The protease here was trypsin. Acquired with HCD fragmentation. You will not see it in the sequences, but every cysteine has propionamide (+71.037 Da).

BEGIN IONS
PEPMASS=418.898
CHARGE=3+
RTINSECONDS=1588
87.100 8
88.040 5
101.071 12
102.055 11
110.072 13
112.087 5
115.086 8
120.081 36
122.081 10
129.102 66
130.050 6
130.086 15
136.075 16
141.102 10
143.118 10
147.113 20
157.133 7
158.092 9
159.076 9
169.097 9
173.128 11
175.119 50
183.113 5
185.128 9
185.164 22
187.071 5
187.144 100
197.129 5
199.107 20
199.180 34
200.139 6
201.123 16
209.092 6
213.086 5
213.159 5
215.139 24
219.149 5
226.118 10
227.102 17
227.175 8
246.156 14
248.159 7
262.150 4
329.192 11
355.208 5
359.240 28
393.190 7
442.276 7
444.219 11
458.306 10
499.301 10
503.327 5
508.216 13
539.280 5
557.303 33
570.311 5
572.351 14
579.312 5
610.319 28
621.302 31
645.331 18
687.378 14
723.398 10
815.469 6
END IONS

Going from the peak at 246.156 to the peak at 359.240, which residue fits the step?
It works out to 113.084, which fits leucine or isoleucine (L/I) (residue mass 113.084).

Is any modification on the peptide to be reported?
The answer is no.

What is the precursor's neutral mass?
Multiplying (m/z − 1.00728) by 3 gives a neutral mass of 1253.672 Da.

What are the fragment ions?
* 88.040 = imm(D)
* 102.055 = imm(E)
* 112.087 = imm(R-17)
* 158.092 = y1-17
* 175.119 = y1
* 199.107 = a2
* 209.092 = b2-18
* 227.102 = b2
* 246.156 = y2
* 359.240 = y3
* 458.306 = y4
* 570.311 = y10-18(2+)
* 572.351 = y5
* 579.312 = y10(2+)
* 687.378 = y6
* 815.469 = y7

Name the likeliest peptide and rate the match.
{"PEVNKDNVLAR": "very high, 99%"}